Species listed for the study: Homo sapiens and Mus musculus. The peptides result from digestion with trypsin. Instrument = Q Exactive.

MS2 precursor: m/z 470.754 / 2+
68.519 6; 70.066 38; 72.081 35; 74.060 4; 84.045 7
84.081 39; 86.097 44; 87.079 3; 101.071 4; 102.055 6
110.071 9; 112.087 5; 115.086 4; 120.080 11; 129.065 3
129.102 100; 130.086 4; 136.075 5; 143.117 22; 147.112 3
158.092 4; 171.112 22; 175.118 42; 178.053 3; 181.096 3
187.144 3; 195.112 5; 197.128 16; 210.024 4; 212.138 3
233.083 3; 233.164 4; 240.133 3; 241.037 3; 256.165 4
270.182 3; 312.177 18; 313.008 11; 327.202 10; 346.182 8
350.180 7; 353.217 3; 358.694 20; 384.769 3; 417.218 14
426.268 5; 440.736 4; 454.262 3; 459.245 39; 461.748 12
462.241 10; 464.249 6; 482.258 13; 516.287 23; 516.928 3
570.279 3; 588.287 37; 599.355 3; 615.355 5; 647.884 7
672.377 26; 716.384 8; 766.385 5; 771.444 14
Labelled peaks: 86.097 L/I immonium, 175.118 y(1), 459.245 y(3), 84.081 K-NH3 immonium, 588.287 y(4), 358.694 y(5)++, 312.177 y(2), 197.128 a(2), 482.258 b(4), 461.748 precursor-H2O++, 120.080 F immonium, 462.241 precursor-NH3++, 110.071 H immonium, 716.384 y(5), 84.045 a(1), 350.180 y(5)-NH3++, 102.055 E immonium, 464.249 b(4)-H2O, 112.087 R-NH3 immonium, 766.385 b(6), 101.071 Q immonium, 158.092 y(1)-NH3, 570.279 y(4)-H2O, 454.262 a(4), 353.217 b(3)
Peptide call: (-17.03)-QIKEFHR
Confidence: high
Modifications: cyclisation to pyroglutamate on the N-terminus; Elemental formula: C43H65N13O11; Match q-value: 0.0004; Measured neutral mass: 939.493 Da; Residues the ladder does not order: Q1-I2
Apparently also in the isolation window: AVVGVVAGGGR (2+, m/z 471.28): 171.112 b(2), 270.182 b(3), 327.202 b(4), 346.182 y(4), 417.218 y(5), 426.268 b(5), 516.287 y(6), 615.355 y(7), 672.377 y(8), 771.444 y(9)